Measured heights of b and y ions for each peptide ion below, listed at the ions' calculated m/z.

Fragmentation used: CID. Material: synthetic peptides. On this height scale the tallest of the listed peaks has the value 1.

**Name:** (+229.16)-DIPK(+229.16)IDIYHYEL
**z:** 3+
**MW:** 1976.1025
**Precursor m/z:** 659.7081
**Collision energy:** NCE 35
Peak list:
(345.197 0.06)[b1] (424.208 0.01)[y3] (456.800 0.03)[b4++] (458.281 0.06)[b2] (513.342 0.03)[b5++] (561.267 0.06)[y4] (570.855 0.48)[b6++] (627.397 0.38)[b7++] (708.929 1.00)[b8++] (724.330 0.03)[y5]
(760.422 0.03)[y10++] (777.458 0.52)[b9++] (816.964 0.03)[y11++] (837.414 0.04)[y6] (858.990 0.07)[b10++]
//

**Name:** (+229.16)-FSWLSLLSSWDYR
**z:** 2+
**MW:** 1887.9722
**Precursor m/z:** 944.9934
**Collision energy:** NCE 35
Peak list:
(338.182 0.74)[y2] (377.239 0.11)[b1] (453.209 0.02)[y3] (464.271 0.12)[b2] (639.289 0.03)[y4] (650.350 0.21)[b3] (726.321 0.07)[y5] (763.434 0.28)[b4] (813.353 0.21)[y6] (850.466 0.19)[b5]
(926.437 0.20)[y7] (963.550 0.18)[b6] (1039.521 0.10)[y8] (1076.634 0.30)[b7] (1126.553 0.34)[y9] (1163.666 0.13)[b8] (1239.637 0.20)[y10] (1250.698 0.03)[b9] (1425.716 0.13)[y11] (1436.778 0.02)[b10]
(1512.748 0.25)[y12] (1551.804 1.00)[b11] (1714.868 0.04)[b12]
//

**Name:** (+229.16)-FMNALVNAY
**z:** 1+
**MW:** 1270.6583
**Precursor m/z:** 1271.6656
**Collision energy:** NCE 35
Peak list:
(377.239 0.04)[b1] (508.279 0.08)[b2] (622.322 0.26)[b3] (693.359 0.44)[b4] (806.443 0.77)[b5] (905.512 0.93)[b6] (1019.555 0.72)[b7] (1090.592 1.00)[b8]
//

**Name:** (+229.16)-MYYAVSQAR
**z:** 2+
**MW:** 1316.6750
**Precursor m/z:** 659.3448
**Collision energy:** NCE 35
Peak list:
(231.127 0.04)[y4++] (246.156 0.03)[y2] (361.211 0.51)[b1] (374.215 0.02)[y3] (461.247 0.17)[y4] (524.274 0.47)[b2] (560.315 0.15)[y5] (631.352 0.38)[y6] (687.337 0.37)[b3] (758.374 0.87)[b4]
(794.416 0.62)[y7] (857.443 0.79)[b5] (944.475 0.24)[b6] (957.479 1.00)[y8] (1072.533 0.17)[b7] (1143.571 0.24)[b8]
//

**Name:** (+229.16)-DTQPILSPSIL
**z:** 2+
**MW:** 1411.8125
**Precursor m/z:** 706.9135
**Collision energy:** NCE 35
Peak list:
(245.186 0.02)[y2] (429.271 0.31)[y4] (516.303 0.56)[y5] (574.303 0.19)[b3] (629.387 0.14)[y6] (671.356 0.03)[b4] (784.440 0.22)[b5] (839.524 0.16)[y8] (897.524 1.00)[b6] (984.556 0.59)[b7]
(1168.641 0.02)[b9]
//

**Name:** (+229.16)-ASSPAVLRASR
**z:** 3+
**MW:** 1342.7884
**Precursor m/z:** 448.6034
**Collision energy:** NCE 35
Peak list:
(131.579 0.02)[y2++] (175.119 0.13)[y1] (245.148 0.02)[y4++] (262.151 0.06)[y2] (301.207 0.08)[b1] (333.188 0.24)[y3] (351.224 0.04)[y6++] (388.239 0.03)[b2] (435.269 0.14)[y8++] (475.271 0.38)[b3]
(478.785 0.05)[y9++] (489.289 0.02)[y4] (506.311 0.15)[b8++] (522.301 0.24)[y10++] (541.830 0.11)[b9++] (572.324 0.04)[b4] (585.346 1.00)[b10++] (602.373 0.02)[y5] (643.361 0.66)[b5] (701.442 0.02)[y6]
(742.430 0.25)[b6] (855.514 0.03)[b7] (869.532 0.01)[y8]
//